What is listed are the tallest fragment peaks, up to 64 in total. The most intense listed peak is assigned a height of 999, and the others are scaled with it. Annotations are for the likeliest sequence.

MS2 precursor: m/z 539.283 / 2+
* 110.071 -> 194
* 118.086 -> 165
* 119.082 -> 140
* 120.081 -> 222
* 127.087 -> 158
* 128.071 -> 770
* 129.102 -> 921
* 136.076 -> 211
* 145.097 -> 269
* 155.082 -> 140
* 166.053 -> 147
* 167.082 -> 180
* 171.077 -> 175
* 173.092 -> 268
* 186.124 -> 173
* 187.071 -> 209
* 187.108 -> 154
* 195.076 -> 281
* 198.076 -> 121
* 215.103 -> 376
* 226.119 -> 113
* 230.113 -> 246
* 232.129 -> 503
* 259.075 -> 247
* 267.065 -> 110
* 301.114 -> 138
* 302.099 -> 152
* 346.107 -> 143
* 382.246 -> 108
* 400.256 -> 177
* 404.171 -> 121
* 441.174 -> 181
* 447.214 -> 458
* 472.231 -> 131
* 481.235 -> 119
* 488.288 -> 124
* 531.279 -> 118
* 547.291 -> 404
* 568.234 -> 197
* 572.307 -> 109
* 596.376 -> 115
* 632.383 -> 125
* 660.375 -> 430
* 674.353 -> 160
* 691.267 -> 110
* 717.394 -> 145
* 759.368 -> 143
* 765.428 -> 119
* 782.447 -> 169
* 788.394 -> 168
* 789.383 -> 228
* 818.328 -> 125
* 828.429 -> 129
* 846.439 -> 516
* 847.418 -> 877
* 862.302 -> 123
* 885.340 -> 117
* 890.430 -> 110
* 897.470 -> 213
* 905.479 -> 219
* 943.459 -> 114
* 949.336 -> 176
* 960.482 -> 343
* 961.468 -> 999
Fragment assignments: 846.44 = b8, 232.13 = y2, 660.38 = b6, 547.29 = b5, 215.10 = y2-NH3, 960.48 = b9, 145.10 = a2, 173.09 = b2, 905.48 = y8, 400.26 = b4, 118.09 = y1, 717.39 = b7, 759.37 = y7-H2O, 155.08 = b2-H2O, 301.11 = internal GEN, 472.23 = b9-NH3²⁺, 828.43 = b8-H2O, 632.38 = a6, 488.29 = internal KVM[+15.9949]I, 531.28 = y5, 596.38 = b6-CH4SO, 943.46 = b9-NH3, 382.25 = b4-H2O
Putative peptide: ATKVM[+15.9949]IGENV 99%
Modifications: oxidation on M5
Formula: C45H80N12O16S
Theoretical neutral mass: 1076.5536 Da
Share of listed intensity explained: 34%
Backbone bonds with an ion: 7 of 9
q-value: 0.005
From protein: Carbamoyl-phosphate synthase [ammonia], mitochondrial (CPS1, P31327)
Species: Homo sapiens
Precursor neutral mass: 1076.551 Da
Stretches of unproven order: A1-T2, K3-V4

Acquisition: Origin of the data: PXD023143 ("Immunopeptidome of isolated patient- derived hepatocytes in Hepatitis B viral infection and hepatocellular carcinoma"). Sample organism: Homo sapiens. Conditions of this sample: extract: HLA-I bound peptides (immunoprecipitation). These are peptides measured without any protease digest. Instrument used: Orbitrap Fusion Lumos. Fragmentation used: HCD.